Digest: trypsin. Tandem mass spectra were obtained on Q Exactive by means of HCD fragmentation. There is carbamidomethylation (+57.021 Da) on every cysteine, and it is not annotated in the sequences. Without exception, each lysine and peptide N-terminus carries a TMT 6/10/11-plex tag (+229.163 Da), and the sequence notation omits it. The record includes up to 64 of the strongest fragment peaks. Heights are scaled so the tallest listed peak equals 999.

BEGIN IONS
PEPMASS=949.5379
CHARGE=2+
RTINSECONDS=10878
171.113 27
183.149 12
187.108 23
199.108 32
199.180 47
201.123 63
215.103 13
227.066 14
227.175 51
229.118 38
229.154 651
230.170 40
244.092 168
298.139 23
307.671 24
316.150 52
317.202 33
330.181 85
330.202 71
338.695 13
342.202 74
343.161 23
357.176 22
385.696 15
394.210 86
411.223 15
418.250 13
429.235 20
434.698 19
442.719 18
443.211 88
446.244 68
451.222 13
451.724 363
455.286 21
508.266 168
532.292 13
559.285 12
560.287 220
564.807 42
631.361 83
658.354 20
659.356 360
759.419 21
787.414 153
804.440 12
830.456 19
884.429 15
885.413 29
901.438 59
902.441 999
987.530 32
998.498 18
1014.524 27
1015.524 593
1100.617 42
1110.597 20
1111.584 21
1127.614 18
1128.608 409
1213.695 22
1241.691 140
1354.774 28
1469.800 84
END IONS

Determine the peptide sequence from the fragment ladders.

The precursor, m/z 949.5379 with charge state 2+, has neutral mass 1897.061 Da.

b ladder, read from the N-terminal end, beginning with a proton (1.007):
b1 317.202: +316.195 = S with the terminal +229.16
b2 446.244: +129.042 = E
b3 560.287: +114.043 = N
b4 659.356: +99.069 = V
b5 787.414: +128.058 = Q
b6 902.441: +115.027 = D
b7 1015.524: +113.083 = L/I
b8 1128.608: +113.084 = L/I
b9 1241.691: +113.083 = L/I
b10 1354.774: +113.083 = L/I
b11 1469.800: +115.026 = D
Remaining mass between the last b ion and MH+ - H2O: 410.26 = residues left unassigned

Together the steps give SENVQDLLLLD[410.26], with each open stretch written as its mass. Mass does not tell L from I, so L stands for either.

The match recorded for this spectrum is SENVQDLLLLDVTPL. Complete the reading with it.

The gap of 410.26 is VTPL, calculated 410.253.
Calculated mass 1897.061 Da; observed 1897.061 Da.

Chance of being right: 0.99
Assignments: {"TP-CO internal": 171.11, "DV-CO internal": 187.11, "TP internal": 199.11, "LL-CO internal": 199.18, "VT internal": 201.12, "DV internal": 215.10, "LL internal": 227.18, "DL internal": 229.12, "y2": 229.15, "intact tag": 230.17, "EN internal": 244.09, "DVT-H2O internal": 298.14, "DVT internal": 316.15, "b1": 317.20, "y3": 330.20, "DLL internal": 342.20, "ENV internal": 343.16, "QDL internal": 357.18, "a2": 418.25, "LDVT internal": 429.24, "b2": 446.24, "DLLL internal": 455.29, "a3": 532.29, "b3": 560.29, "a4": 631.36, "b4": 659.36, "a5": 759.42, "b5": 787.41, "b6-H2O": 884.43, "b6-NH3": 885.41, "b6": 902.44, "a7": 987.53, "b7-NH3": 998.50, "b7": 1015.52, "a8": 1100.62, "b8-H2O": 1110.60, "b8-NH3": 1111.58, "b8": 1128.61, "a9": 1213.70, "b9": 1241.69, "b10": 1354.77, "b11": 1469.80}